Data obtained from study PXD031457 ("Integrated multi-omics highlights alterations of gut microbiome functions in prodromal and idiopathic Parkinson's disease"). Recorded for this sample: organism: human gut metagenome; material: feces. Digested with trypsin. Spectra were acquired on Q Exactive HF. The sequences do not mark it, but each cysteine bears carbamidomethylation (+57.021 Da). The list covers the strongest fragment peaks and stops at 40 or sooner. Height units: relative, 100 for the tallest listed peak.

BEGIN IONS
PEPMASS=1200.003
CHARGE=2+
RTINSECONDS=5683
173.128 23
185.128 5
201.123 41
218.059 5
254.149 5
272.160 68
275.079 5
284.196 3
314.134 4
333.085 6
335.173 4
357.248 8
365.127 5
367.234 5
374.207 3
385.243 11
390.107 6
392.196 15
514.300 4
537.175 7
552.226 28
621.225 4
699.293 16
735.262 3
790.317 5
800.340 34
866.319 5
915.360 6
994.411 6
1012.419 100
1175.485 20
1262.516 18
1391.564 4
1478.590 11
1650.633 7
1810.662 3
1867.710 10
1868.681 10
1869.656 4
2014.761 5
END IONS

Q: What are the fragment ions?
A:
173.13 a2
185.13 internal-AL
201.12 b2
218.06 internal-GC
254.15 b3-H2O
272.16 b3
275.08 internal-GCG
284.20 internal-VAL
314.13 internal-PDT
333.09 internal-CGD
335.17 y3
357.25 a4
365.13 internal-FGC
367.23 b4-H2O
385.24 b4
390.11 internal-GCGD
392.20 y4
514.30 b5-H2O
552.23 y5
699.29 y6
800.34 y7
915.36 y8
994.41 y9-H2O
1012.42 y9
1175.49 y10
1262.52 y11
1391.56 y12
1478.59 y13
1650.63 y15
1810.66 y16
2014.76 y18

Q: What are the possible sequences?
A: TVALFGCGDSESYPDTFCGGMK 0.99

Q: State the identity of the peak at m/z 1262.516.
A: mz=1262.516; ion=y11; description=the last 11 residues (SYPDTFCGGMK), charge 1+

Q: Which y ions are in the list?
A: y3, y4, y5, y6, y7, y8, y9, y10, y11, y12, y13, y15, y16 and y18.